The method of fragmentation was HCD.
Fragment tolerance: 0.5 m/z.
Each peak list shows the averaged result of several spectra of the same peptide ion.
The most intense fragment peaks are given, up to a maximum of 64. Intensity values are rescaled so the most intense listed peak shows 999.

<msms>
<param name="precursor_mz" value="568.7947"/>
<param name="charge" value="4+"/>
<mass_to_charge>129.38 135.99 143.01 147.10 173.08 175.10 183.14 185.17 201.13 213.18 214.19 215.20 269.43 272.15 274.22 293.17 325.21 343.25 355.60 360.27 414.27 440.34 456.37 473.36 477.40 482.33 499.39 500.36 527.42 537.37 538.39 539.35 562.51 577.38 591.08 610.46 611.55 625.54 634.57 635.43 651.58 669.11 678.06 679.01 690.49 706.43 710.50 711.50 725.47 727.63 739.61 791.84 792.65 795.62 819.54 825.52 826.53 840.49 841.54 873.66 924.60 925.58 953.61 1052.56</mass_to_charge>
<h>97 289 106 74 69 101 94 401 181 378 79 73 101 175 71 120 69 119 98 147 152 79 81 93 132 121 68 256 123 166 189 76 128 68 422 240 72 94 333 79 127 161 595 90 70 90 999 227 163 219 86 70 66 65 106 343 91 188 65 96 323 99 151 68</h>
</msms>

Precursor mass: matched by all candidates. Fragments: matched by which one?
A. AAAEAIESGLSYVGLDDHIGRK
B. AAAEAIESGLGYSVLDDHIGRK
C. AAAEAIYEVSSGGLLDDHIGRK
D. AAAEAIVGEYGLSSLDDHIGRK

C, namely AAAEAIYEVSSGGLLDDHIGRK. b and y ions that find a matching peak: 16 for A, 18 for B, 23 for C and 16 for D.

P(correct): 99%
Fragment matches: 135.99 (Y immonium), 143.01 (b2), 147.10 (y1), 214.19 (b3), 325.21 (b4-H2O), 343.25 (b4), 360.27 (y3), 414.27 (b5), 456.37 (y4-NH3), 473.36 (y4), 477.40 (y8++), 499.39 (a6), 527.42 (b6), 562.51 (y10++), 591.08 (y11++), 610.46 (y5), 611.55 (y5 isotope), 625.54 (y12-H2O++), 634.57 (y12++), 651.58 (b14-H2O++), 678.06 (y13++), 690.49 (b7), 725.47 (y6), 727.63 (y14++), 791.84 (y15++), 819.54 (b8), 840.49 (y7), 841.54 (y7 isotope), 873.66 (y16++), 953.61 (y8)